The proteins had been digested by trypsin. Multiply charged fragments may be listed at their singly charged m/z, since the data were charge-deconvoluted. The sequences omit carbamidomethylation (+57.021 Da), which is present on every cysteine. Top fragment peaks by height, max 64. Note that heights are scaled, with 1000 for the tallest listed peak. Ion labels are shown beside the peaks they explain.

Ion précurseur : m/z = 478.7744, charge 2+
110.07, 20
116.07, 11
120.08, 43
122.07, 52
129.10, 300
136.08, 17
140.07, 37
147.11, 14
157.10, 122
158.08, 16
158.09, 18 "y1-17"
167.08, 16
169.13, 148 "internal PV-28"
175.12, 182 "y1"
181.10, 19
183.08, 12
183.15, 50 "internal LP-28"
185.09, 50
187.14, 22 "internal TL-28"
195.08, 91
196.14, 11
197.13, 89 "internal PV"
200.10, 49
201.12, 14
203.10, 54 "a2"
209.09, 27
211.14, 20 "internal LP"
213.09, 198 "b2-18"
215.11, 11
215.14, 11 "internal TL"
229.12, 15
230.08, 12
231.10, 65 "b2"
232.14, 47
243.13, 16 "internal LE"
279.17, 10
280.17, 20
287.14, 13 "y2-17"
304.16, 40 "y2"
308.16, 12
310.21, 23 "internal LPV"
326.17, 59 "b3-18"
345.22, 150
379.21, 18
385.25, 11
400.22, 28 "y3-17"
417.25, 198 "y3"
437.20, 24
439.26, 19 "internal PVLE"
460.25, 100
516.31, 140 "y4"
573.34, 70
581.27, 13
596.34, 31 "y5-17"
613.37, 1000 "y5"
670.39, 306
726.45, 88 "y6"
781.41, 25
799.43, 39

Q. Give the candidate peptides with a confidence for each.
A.
1. ETLPVLER, confident, 99%

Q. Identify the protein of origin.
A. SFRICE_008216 (SFRICE_008216, A0A2H1V9V9, Spodoptera frugiperda), residues 137 to 144 (not unique: other genes encoding it, 1).

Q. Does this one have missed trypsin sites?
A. No missed cleavages.